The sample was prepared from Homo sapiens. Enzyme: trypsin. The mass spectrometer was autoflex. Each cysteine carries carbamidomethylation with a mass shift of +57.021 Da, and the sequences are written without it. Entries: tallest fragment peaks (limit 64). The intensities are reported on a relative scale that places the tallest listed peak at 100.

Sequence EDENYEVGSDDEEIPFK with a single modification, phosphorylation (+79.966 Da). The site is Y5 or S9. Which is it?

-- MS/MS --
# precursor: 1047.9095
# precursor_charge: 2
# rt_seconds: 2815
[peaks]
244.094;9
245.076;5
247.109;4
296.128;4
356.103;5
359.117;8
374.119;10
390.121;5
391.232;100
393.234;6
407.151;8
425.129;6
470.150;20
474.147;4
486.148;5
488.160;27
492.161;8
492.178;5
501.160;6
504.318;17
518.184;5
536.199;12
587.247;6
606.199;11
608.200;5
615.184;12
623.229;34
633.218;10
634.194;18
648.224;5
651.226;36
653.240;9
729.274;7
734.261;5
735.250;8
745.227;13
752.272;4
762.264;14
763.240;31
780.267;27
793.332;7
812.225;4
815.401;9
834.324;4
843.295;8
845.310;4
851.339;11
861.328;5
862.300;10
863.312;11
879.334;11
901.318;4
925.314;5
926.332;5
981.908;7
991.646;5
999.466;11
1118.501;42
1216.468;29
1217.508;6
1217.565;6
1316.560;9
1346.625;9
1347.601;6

Judged by b5 at 651.226, b6 at 780.267 and y10 at 1216.468, the fit is to S9 and not to Y5. The position is S9, as in EDENYEVGS[Phospho]DDEEIPFK.

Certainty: very strong
Assigned peaks:
y3: 391.23
y4: 504.32
y10: 1216.47
b2: 245.08
b3: 374.12
b4: 488.16
b5: 651.23
b6: 780.27
b7: 879.33
y10-H3PO4: 1118.50
y11-H3PO4: 1217.57
y12-H3PO4: 1346.63
b3-H2O: 356.10
b4-H2O: 470.15
b5-H2O: 633.22
b5-NH3: 634.19
b6-H2O: 762.26
b6-NH3: 763.24
b7-H2O: 861.33
b7-NH3: 862.30
a5: 623.23
a6: 752.27
a7: 851.34
int EN: 244.09
int DEN: 359.12
int ENYE: 536.20